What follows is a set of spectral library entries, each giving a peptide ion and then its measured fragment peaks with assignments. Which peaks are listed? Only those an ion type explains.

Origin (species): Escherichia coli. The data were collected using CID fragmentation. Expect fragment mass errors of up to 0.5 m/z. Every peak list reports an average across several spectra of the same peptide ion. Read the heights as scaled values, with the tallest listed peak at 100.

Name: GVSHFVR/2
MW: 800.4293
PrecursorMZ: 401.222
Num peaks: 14
129.00 7 a2
157.10 8 b2
175.10 19 y1
274.30 7 y2
279.60 17 y4++
314.10 11 b6++ or y5-H2O++
323.30 100 y5++
392.30 42 precursor-H2O++
421.40 24 y3
528.10 8 b5
558.30 15 y4
599.40 4 a6
645.40 45 y5
646.40 11 y5 iso1
Confidence: 99%